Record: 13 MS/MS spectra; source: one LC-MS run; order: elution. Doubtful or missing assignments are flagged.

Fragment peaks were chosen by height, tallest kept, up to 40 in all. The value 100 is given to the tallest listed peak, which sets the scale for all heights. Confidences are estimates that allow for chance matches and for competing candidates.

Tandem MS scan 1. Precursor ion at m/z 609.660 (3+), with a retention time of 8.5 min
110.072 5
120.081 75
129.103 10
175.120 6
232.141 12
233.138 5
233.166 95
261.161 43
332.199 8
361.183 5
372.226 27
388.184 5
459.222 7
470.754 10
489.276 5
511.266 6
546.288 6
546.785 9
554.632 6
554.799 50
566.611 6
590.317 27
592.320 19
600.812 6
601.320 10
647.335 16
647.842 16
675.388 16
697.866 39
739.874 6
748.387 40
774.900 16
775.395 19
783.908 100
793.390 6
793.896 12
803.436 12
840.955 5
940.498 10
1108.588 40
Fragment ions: 175.120 [y1 +R] | 232.141 [y2 +G] | 361.183 [y3 +E] | 489.276 [y4 +K] | 675.388 [y6 +SV] | 803.436 [y7 +Q] | 940.498 [y8 +H] | 470.754 [y8++] | 1108.588 [y10 +PA] | 554.799 [y10++] | 590.317 [y11++ +A] | 647.335 [y12++ +N] | 697.866 [y13++ +T] | 748.387 [y14++ +T] | 783.908 [y15++ +A] | 261.161 [b2 +FL] | 332.199 [b3 +A] | 546.288 [y10-NH3++] | 739.874 [y14-NH3++] | 774.900 [y15-H2O++] | 775.395 [y15-NH3++] | 233.166 [a2] | 388.184 [int. ATTN] | 110.072 [immonium H] | 120.081 [immonium F] | 647.842 [y12++ 13C]
Peptide matches:
#1 FLATTNAPAHQSVKEGR: high

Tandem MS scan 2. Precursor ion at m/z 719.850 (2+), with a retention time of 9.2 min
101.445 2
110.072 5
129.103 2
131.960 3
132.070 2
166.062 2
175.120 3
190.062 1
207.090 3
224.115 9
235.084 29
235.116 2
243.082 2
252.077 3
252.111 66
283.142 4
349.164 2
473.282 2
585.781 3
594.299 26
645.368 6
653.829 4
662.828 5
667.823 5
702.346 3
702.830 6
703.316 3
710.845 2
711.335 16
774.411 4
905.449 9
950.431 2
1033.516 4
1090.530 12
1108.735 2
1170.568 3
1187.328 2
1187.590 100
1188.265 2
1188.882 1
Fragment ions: 175.120 [y1 +R] | 473.282 [y4 +ANI] | 645.368 [y6 +TA] | 774.411 [y7 +E] | 905.449 [y8 +M] | 1033.516 [y9 +Q] | 1090.530 [y10 +G] | 1187.590 [y11 +P] | 594.299 [y11++] | 662.828 [y12++ +H] | 252.111 [b2 +NH] | 349.164 [b3 +P] | 1170.568 [y11-NH3] | 585.781 [y11-NH3++] | 653.829 [y12-H2O++] | 235.084 [b2-NH3] | 224.115 [a2] | 710.845 [precursor-H2O++] | 711.335 [precursor-NH3++] | 283.142 [int. PGQ] | 110.072 [immonium H]
Peptide matches:
#1 NHPGQMETAANIR: high

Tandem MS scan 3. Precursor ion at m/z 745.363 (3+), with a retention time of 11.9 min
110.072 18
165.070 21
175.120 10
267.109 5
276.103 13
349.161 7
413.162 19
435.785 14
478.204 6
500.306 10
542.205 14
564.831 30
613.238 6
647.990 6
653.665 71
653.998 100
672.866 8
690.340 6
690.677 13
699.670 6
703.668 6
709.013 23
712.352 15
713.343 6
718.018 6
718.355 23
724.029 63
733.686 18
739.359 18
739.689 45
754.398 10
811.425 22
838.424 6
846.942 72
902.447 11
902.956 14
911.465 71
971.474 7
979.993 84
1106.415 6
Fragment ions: 175.120 [y1 +R] | 435.785 [y7++] | 500.306 [y8++ +E] | 564.831 [y9++ +E] | 672.866 [y11++ +TD] | 754.398 [y12++ +Y] | 811.425 [y13++ +N] | 846.942 [y14++ +A] | 911.465 [y15++ +E] | 979.993 [y16++ +H] | 653.665 [y16+++] | 276.103 [b2 +M(ox)Q] | 413.162 [b3 +H] | 542.205 [b4 +E] | 613.238 [b5 +A] | 1106.415 [b9] | 838.424 [y14-NH3++] | 902.447 [y15-H2O++] | 902.956 [y15-NH3++] | 971.474 [y16-NH3++] | 349.161 [b3-CH4SO] | 478.204 [b4-CH4SO] | 724.029 [precursor-CH4SO+++] | 739.359 [precursor-H2O+++] | 739.689 [precursor-NH3+++] | 267.109 [int. HE] | 110.072 [immonium H] | 653.998 [y16+++ 13C]
Peptide matches:
#1 M(ox)QHEANYTDEELAKRNLR: high

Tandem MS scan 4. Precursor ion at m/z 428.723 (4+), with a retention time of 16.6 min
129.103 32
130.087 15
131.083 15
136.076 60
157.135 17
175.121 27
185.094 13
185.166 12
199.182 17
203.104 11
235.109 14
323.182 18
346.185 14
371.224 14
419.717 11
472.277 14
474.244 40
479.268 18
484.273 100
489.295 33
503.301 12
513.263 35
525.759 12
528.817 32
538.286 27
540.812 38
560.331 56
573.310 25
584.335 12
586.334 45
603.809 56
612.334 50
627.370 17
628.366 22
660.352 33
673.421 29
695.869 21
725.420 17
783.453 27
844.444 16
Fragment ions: 175.121 [y1 +R] | 538.286 [y9++] | 603.809 [y10++ +M] | 660.352 [y11++ +L] | 695.869 [y12++ +A] | 474.244 [b9++] | 513.263 [b14+++] | 844.444 [y7-H2O] | 131.083 [a2] | 136.076 [immonium Y]
Peptide matches:
#1 GTYALMGRPGFEEKR: fairly high
Probably co-isolated: LNKFPLVQNGR (3+, m/z 429.25): 346.185 [y3] | 503.301 [b4] | 573.310 [y5] | 783.453 [y7]

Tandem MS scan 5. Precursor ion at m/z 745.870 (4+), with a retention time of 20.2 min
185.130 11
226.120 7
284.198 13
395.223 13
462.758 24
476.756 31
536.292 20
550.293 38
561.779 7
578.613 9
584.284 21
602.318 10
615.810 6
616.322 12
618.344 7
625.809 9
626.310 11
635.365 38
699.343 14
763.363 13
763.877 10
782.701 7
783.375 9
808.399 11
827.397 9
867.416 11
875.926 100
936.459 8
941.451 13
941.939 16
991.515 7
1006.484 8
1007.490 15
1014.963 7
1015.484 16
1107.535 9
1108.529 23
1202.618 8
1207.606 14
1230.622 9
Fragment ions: 625.809 [y11++] | 699.343 [y12++ +F] | 763.363 [y13++ +Q] | 827.397 [y14++ +Q] | 875.926 [y15++ +P] | 584.284 [y15+++] | 941.451 [y16++ +M] | 1014.963 [y17++ +F] | 782.701 [y20+++ +PGY] | 635.365 [b5] | 395.223 [b7++ +PG] | 476.756 [b8++ +Y] | 550.293 [b9++ +F] | 1230.622 [b10 +M] | 615.810 [b10++] | 1108.529 [b19++] | 867.416 [y15-NH3++] | 618.344 [b5-NH3] | 783.375 [b13-H2O++] | 1202.618 [a10] | 226.120 [int. PQ] | 626.310 [y11++ 13C]
Peptide matches:
#1 LVREHPGYFMPQQFENGANPEAHRR: fairly high

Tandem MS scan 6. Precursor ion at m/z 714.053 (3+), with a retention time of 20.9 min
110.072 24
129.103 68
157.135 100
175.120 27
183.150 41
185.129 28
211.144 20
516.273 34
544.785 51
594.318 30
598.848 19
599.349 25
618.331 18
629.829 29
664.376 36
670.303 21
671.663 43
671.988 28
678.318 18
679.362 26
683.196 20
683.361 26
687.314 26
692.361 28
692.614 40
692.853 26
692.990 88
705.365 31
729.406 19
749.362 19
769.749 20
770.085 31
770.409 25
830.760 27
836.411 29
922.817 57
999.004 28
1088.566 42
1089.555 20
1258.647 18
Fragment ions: 664.376 [y6] | 185.129 [b2 +AI] | 516.273 [b10++] | 1088.566 [b11 +G] | 544.785 [b11++] | 129.103 [y1-H2O] | 157.135 [a2]
Peptide matches:
#1 AIFGADRVNSGQIFFGGKQK: low

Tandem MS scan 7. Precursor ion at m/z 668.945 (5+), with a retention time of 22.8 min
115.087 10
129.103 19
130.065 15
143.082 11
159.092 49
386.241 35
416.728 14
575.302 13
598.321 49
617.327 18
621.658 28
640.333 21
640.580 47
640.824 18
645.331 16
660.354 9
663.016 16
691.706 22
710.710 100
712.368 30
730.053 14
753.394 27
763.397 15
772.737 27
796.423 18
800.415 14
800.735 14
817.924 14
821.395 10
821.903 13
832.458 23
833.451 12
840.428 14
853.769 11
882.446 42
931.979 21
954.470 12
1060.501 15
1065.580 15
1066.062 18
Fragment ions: 386.241 [y4] | 598.321 [y6 +PD] | 712.368 [y7 +N] | 840.428 [y9 +GA] | 954.470 [y10 +N] | 753.394 [b6] | 575.302 [b10++] | 691.706 [b20+++] | 710.710 [b21+++ +G] | 772.737 [b22+++ +W] | 796.423 [b23+++ +A] | 129.103 [y1-H2O] | 115.087 [int. AA-CO] | 143.082 [int. AA] | 159.092 [immonium W]
Peptide matches:
#1 EVRPDRLAPDGRTEPVAAAAGWANGANPDPAAK: fairly high

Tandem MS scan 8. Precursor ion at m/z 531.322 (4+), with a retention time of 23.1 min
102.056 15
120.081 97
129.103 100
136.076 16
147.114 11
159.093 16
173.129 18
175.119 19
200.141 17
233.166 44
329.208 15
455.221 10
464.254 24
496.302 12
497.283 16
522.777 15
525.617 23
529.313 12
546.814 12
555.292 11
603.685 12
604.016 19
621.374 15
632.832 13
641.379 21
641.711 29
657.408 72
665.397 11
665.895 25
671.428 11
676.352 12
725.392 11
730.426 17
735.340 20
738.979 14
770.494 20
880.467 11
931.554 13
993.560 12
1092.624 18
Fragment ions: 147.114 [y1 +K] | 657.408 [y5] | 329.208 [y5++] | 770.494 [y6 +L] | 738.979 [y12++] | 931.554 [y16++] | 621.374 [y16+++] | 129.103 [y1-H2O] | 233.166 [a2] | 102.056 [immonium E] | 120.081 [immonium F]
Peptide matches:
#1 FLGDNVQRPLLVLPERKK: fairly high

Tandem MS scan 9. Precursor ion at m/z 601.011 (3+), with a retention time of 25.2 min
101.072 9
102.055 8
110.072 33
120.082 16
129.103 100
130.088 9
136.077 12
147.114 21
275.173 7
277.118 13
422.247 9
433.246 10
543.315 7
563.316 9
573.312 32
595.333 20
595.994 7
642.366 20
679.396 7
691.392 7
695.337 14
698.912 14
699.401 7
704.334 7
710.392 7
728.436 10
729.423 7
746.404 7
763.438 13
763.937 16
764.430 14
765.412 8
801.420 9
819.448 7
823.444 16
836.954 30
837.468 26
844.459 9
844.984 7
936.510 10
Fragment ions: 147.114 [y1 +K] | 275.173 [y2 +Q] | 422.247 [y3 +F] | 695.337 [y6 +GTD] | 823.444 [y7 +K] | 936.510 [y8 +L] | 642.366 [y11++ +PLH] | 698.912 [y12++ +L] | 763.438 [y13++ +E] | 836.954 [y14++ +F] | 728.436 [b6] | 433.246 [b7++ +H] | 763.937 [b13++] | 129.103 [y1-H2O] | 130.088 [y1-NH3] | 819.448 [b14-NH3++] | 595.333 [precursor-NH3+++] | 101.072 [immonium Q] | 102.055 [immonium E] | 110.072 [immonium H] | 120.082 [immonium F]
Peptide matches:
#1 KFELPLHLKGTDFQK: high

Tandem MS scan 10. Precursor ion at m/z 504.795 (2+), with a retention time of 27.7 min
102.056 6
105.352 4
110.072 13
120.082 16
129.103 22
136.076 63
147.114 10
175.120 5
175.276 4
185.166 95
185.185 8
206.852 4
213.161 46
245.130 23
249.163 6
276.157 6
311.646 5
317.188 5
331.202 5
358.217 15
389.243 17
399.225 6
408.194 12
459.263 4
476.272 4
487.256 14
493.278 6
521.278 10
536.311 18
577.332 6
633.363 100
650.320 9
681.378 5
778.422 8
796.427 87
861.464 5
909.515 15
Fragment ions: 147.114 [y1 +K] | 276.157 [y2 +E] | 389.243 [y3 +I] | 536.311 [y4 +F] | 633.363 [y5 +P] | 317.188 [y5++] | 796.427 [y6 +Y] | 909.515 [y7 +L] | 213.161 [b2 +VL] | 129.103 [y1-H2O] | 778.422 [y6-H2O] | 358.217 [b3-H2O] | 185.166 [a2] | 245.130 [int. PF] | 408.194 [int. YPF] | 487.256 [int. PFIE] | 521.278 [int. LYPF] | 102.056 [immonium E] | 120.082 [immonium F] | 136.076 [immonium Y]
Peptide matches:
#1 VLYPFIEK: high

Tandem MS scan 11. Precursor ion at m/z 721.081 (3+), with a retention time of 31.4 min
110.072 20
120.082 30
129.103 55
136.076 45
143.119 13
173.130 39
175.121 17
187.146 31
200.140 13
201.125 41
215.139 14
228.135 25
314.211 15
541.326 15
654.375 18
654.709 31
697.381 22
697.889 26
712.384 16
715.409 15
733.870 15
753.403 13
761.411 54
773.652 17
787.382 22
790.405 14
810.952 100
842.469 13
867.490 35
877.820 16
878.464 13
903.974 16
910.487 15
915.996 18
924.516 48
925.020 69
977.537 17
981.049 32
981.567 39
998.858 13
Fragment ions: 175.121 [y1 +R] | 697.381 [y11++] | 761.411 [y12++ +Q] | 810.952 [y13++ +V] | 867.490 [y14++ +I] | 924.516 [y15++ +N] | 981.049 [y16++ +L] | 654.375 [y16+++] | 201.125 [b2 +SL] | 314.211 [b3 +L] | 541.326 [b5 +NI] | 915.996 [y15-NH3++] | 173.130 [a2] | 715.409 [precursor-NH3+++] | 200.140 [int. LN-CO] | 228.135 [int. LN] | 120.082 [immonium F] | 136.076 [immonium Y] | 654.709 [y16+++ 13C] | 697.889 [y11++ 13C] | 925.020 [y15++ 13C]
Peptide matches:
#1 SLLNIVQTKFPLESRPYR: fairly high

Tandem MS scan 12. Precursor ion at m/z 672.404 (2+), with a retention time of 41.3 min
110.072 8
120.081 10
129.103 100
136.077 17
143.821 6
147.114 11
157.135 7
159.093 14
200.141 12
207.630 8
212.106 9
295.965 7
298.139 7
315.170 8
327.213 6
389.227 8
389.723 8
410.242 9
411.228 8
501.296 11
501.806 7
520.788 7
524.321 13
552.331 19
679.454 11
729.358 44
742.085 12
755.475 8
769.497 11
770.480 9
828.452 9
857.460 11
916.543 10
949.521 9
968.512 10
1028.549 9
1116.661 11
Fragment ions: 147.114 [y1 +K] | 769.497 [y7] | 916.543 [y8 +F] | 1116.661 [y10 +SI] | 315.170 [b3 +QVS] | 129.103 [y1-H2O] | 298.139 [b3-NH3] | 410.242 [b4-H2O] | 411.228 [b4-NH3] | 968.512 [b9-NH3] | 200.141 [a2] | 120.081 [immonium F]
Peptide matches:
#1 QVSIFPLEALVK: fairly high

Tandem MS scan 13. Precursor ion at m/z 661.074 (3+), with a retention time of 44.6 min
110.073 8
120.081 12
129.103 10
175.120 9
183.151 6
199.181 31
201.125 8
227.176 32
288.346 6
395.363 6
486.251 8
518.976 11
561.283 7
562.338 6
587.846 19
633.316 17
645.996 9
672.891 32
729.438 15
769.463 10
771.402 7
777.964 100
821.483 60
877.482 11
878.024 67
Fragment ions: 175.120 [y1 +R] | 587.846 [y11++] | 672.891 [y13++ +GL] | 729.438 [y14++ +L] | 777.964 [y15++ +P] | 821.483 [y16++ +S] | 878.024 [y17++ +L] | 227.176 [b2 +LL] | 769.463 [y15-NH3++] | 199.181 [a2] | 201.125 [int. LS] | 120.081 [immonium F]
Peptide matches:
#1 LLLSPLGLSAGPLFSALRR: fairly high

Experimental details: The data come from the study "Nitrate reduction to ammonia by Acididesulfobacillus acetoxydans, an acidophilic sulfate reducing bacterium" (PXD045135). Species: Acididesulfobacillus acetoxydans. Sample conditions: strain: DSM 29876; material: cells; medium: anoxic basal medium with glycerol and yeast extract; time: mid-exponential phase; treatment: sulfate as electron acceptor (20 mM sulfate). Protein cleavage by trypsin. Peptides were fragmented with HCD and the spectra were recorded on Orbitrap Exploris 480.